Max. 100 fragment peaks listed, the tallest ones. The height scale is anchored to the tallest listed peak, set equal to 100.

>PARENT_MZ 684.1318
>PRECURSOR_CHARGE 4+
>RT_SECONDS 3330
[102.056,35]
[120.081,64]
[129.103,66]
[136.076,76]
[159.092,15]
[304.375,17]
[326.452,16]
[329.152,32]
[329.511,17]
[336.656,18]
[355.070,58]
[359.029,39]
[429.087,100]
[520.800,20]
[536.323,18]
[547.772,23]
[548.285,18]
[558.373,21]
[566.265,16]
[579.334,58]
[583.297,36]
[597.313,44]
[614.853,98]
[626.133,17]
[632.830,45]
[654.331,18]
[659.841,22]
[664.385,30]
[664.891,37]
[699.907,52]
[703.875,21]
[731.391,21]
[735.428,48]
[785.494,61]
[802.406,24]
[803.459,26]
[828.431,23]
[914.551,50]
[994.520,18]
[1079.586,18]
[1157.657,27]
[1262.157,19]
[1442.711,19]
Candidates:
#1 VPWIHVAFENAAAVASGVEGAVAALKR, probability 90%
Chemical formula: C125H197N35O34
Monoisotopic mass: 2732.4762 Da
Mass error: +8.0 ppm
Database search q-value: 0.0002
Protein match: Pyruvate oxidoreductase (Synthase) subunit beta (porB, Q6LX48)
Position in protein: 62-88
Precursor neutral mass: 2732.498 Da
Order not fixed by the main ion series: V1-A7, F8-E9, S16-V18, G20-V22, A23-R27
Peak annotations:
102.056,imm E
120.081,imm F
159.092,imm W
558.373,y5
579.334,y12^2
597.313,b10^2
614.853,y13^2
632.830,b11^2
659.841,b12-NH3^2
664.385,y14^2
664.891,y14^2 isotope
699.907,y15^2
703.875,b13^2
735.428,y16^2
785.494,y8
803.459,b7
914.551,y9
994.520,b20-H2O^2
1079.586,b9
1157.657,y12

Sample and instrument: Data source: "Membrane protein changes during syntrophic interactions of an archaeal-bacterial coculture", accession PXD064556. The study's record names Nitratidesulfovibrio vulgaris str. Hildenborough and Methanococcus maripaludis S2. Digestion: trypsin. Peptides were fragmented with HCD and the spectra were recorded on Orbitrap Exploris 480.